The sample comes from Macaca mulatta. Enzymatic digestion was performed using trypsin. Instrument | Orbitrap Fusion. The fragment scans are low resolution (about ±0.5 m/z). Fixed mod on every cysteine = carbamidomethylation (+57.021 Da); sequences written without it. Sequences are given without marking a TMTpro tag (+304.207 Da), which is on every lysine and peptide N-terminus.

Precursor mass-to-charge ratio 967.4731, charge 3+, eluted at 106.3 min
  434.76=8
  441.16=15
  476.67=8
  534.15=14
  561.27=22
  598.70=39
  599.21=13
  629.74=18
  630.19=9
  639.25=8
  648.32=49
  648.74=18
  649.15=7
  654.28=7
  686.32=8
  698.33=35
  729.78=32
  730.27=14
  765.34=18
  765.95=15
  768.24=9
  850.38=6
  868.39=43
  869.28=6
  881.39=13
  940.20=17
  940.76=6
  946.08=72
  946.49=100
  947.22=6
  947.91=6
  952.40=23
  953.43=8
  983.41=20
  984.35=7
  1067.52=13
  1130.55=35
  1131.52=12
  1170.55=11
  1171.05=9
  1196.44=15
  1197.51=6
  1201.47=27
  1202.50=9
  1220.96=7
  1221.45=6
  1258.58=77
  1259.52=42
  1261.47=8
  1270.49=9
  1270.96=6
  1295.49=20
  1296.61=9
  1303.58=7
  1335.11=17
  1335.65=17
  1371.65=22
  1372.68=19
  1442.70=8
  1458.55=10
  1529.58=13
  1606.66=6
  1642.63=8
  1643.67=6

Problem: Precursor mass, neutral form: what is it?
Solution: Result 2899.397 Da; calc: (m/z − 1.00728) × 3.

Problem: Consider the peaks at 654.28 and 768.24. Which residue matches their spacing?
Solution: For a gap of 113.96, the match is asparagine (N), with residue mass 114.04.

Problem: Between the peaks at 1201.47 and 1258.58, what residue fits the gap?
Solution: Difference 57.11, in line with glycine (G) (residue mass 57.02).

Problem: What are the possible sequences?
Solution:
* M[Oxidation]SDNLADEVYALGAFDGLHTVEGR: confident, 99%

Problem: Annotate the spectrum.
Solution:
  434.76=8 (y8²⁺)
  441.16=15 (b5²⁺)
  476.67=8 (b6²⁺)
  534.15=14 (b7²⁺)
  561.27=22 (y5)
  598.70=39 (b8²⁺)
  599.21=13 (none)
  629.74=18 (y12²⁺)
  630.19=9 (none)
  639.25=8 (none)
  648.32=49 (b9²⁺)
  648.74=18 (none)
  649.15=7 (none)
  654.28=7 (b3)
  686.32=8 (y13²⁺)
  698.33=35 (y6)
  729.78=32 (b10²⁺)
  730.27=14 (none)
  765.34=18 (b11²⁺)
  765.95=15 (none)
  768.24=9 (b4)
  850.38=6 (none)
  868.39=43 (y8)
  869.28=6 (y8 M+1)
  881.39=13 (b5)
  940.20=17 (none)
  940.76=6 (none)
  946.08=72 (none)
  946.49=100 (none)
  947.22=6 (none)
  947.91=6 (none)
  952.40=23 (b6)
  953.43=8 (b6 M+1)
  983.41=20 (y9)
  984.35=7 (y9 M+1)
  1067.52=13 (b7 or y20²⁺)
  1130.55=35 (y10)
  1131.52=12 (y10 M+1)
  1170.55=11 (b19²⁺)
  1171.05=9 (none)
  1196.44=15 (b8)
  1197.51=6 (b8 M+1)
  1201.47=27 (y11)
  1202.50=9 (y11 M+1)
  1220.96=7 (b20²⁺)
  1221.45=6 (none)
  1258.58=77 (y12)
  1259.52=42 (y12 M+1)
  1261.47=8 (b21-H2O²⁺)
  1270.49=9 (b21²⁺)
  1270.96=6 (none)
  1295.49=20 (b9)
  1296.61=9 (b9 M+1)
  1303.58=7 (none)
  1335.11=17 (b22²⁺)
  1335.65=17 (none)
  1371.65=22 (y13)
  1372.68=19 (y13 M+1)
  1442.70=8 (y14)
  1458.55=10 (b10)
  1529.58=13 (b11)
  1606.66=6 (none)
  1642.63=8 (b12)
  1643.67=6 (b12 M+1)

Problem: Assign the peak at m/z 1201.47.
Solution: m/z 1201.47, ion y11, the last 11 residues (AFDGLHTVEGR), charge 1+.